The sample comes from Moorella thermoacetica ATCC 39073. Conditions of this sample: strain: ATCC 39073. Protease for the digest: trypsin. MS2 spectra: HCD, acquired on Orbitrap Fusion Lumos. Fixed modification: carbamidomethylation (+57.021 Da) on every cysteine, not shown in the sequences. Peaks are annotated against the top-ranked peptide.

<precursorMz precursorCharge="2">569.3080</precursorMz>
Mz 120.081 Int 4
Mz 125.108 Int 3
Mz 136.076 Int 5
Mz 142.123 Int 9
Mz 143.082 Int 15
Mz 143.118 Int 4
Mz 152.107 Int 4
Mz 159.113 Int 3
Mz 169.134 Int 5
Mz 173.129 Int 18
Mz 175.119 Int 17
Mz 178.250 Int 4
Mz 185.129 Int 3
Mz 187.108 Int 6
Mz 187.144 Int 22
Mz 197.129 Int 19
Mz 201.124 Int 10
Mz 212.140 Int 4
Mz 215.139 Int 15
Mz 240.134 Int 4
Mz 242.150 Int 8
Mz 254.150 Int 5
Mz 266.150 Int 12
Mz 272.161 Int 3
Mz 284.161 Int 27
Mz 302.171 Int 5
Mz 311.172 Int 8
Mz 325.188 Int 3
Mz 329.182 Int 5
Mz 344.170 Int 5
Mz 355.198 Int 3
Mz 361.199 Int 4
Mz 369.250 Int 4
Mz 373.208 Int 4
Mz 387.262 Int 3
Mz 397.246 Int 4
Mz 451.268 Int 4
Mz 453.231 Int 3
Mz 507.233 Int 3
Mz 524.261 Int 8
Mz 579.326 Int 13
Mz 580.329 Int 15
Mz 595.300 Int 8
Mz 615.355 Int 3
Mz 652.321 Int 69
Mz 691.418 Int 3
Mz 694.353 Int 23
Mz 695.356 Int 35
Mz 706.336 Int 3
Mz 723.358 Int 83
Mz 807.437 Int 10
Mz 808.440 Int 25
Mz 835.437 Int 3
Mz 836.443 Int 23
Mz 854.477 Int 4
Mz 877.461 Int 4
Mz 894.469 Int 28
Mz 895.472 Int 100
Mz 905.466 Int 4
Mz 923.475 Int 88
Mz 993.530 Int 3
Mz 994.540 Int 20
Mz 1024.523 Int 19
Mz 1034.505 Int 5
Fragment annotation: 175.119: y1 +R; 361.199: y2 +W; 524.261: y3 +Y; 595.300: y4 +A; 652.321: y5 +G; 723.358: y6 +A; 836.443: y7 +L; 923.475: y8 +S; 1024.523: y9 +T; 215.139: b2 +LT; 302.171: b3 +S; 344.170: y2-NH3; 507.233: y3-NH3; 706.336: y6-NH3; 905.466: y8-H2O; 453.231: y8-H2O++; 197.129: b2-H2O; 284.161: b3-H2O; 397.246: b4-H2O; 187.144: a2; 173.129: int SL-CO; 185.129: int LA; 201.124: int SL; 254.150: int SLA-H2O; 272.161: int SLA; 373.208: int TSLA; 136.076: immonium Y
Putative IDs:
  LTSLAGAYWR (prob. 0.99)
Chemical formula: C53H80N14O14; Matched intensity: 54%
Further peaks fit a co-eluting peptide: AAVSIDQYLR, 2+, precursor 568.31. Ions: 143.082: b2; 242.150: b3; 329.182: b4; 451.268: y3; 579.326: y4; 694.353: y5; 807.437: y6; 894.469: y7